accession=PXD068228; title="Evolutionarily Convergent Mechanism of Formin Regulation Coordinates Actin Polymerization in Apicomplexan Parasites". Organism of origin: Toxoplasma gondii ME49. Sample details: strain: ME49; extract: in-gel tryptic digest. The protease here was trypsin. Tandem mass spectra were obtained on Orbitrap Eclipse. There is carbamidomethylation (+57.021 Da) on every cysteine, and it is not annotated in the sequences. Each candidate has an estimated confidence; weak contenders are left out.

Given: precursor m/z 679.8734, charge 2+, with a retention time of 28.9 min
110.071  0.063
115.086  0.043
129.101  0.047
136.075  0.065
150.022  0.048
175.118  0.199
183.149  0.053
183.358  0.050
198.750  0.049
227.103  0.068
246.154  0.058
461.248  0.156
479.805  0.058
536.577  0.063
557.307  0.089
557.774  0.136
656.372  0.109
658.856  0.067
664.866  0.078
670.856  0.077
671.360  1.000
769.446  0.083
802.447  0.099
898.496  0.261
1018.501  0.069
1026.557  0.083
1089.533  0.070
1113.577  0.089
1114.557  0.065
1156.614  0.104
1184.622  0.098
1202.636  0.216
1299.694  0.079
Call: RLASEVLEQSAR [confident]
Mods: none
Chemical formula: C56H99N19O20
Mass error: +0.6 ppm
Bond coverage: 10 of 11
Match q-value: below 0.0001
Protein's organism: Toxoplasma gondii
Stretches of unproven order: S4-E5
Peak identities: p-17^2 at 671.36 | b8 at 898.50 | y11 at 1202.64 | y1 at 175.12 | y4 at 461.25 | b6 at 656.37 | y7 at 802.45 | b11 at 1184.62 | b10 at 1113.58 | b5 at 557.31 | b9 at 1026.56 | b7 at 769.45 | p-18^2 at 670.86 | y10 at 1089.53 | y9 at 1018.50 | y2 at 246.15